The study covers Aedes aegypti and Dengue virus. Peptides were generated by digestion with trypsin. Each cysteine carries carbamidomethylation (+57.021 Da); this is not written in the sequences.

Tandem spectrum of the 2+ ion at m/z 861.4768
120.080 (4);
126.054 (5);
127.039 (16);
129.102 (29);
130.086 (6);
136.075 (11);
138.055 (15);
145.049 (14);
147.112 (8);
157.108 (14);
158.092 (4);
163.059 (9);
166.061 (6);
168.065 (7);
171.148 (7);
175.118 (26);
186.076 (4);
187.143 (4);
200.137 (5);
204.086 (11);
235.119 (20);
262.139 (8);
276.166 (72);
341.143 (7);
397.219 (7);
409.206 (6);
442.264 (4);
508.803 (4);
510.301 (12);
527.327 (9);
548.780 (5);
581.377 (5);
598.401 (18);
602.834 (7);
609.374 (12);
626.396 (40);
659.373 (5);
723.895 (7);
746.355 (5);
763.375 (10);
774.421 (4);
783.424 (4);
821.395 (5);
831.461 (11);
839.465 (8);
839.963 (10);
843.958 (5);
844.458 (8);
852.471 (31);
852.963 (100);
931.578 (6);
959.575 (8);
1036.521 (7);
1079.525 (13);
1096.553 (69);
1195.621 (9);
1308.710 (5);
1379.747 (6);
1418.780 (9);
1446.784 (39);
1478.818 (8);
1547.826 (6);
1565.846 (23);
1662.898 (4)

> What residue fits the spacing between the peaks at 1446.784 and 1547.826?
The two peaks differ by 101.042; this matches threonine (T), residue mass 101.048.

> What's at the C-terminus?
R, that is, arginine.

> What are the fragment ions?
- y1-H2O, 157.11
- y1-NH3, 158.09
- y1, 175.12
- internal PH, 235.12
- y2, 276.17
- b4-NH3, 397.22
- b10++, 508.80
- b5-NH3, 510.30
- b5, 527.33
- y10++, 548.78
- a6, 598.40
- b12++, 602.83
- b6-NH3, 609.37
- b6, 626.40
- b13++, 659.37
- b14++, 723.90
- y7-NH3, 746.36
- y7, 763.38
- b15++, 774.42
- y15++, 783.42
- precursor-H2O++, 852.47
- precursor-NH3++, 852.96
- a9, 931.58
- b9, 959.58
- y10-NH3, 1079.53
- y10, 1096.55
- y11, 1195.62
- y12, 1308.71
- y13, 1379.75
- a14, 1418.78
- b14, 1446.78
- y14, 1478.82
- b15, 1547.83
- y15, 1565.85

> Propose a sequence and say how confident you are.
RSVALVPHVGMGLETR
Match confidence: near certain, 99%